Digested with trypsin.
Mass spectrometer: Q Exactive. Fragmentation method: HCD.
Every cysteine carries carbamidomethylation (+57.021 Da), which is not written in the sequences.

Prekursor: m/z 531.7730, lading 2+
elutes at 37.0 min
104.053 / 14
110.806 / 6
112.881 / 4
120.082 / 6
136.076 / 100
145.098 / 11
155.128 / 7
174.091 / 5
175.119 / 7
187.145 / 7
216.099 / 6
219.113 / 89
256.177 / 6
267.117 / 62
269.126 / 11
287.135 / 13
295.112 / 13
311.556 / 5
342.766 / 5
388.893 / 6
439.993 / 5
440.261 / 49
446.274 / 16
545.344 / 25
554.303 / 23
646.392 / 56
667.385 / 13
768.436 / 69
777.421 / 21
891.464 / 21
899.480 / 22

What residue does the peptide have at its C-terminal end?
Lysine [K].

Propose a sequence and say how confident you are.
  YMTLNPSTK[+8.0142] | high, 99%

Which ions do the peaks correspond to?
104.053 [imm M], 136.076 [imm Y], 155.128 [y1+], 256.177 [y2+], 267.117 [a2+], 295.112 [b2+], 440.261 [y4+], 554.303 [y5+], 667.385 [y6+], 768.436 [y7+], 899.480 [y8+]

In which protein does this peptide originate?
Tyrosine-protein kinase BAZ1B (BAZ1B, Q9UIG0), residues 298 to 306.

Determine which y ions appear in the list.
y1, y2, y4, y5, y6, y7 and y8.

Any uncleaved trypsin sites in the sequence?
None were missed.

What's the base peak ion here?
m/z 136.076 is imm Y: the immonium ion of tyrosine.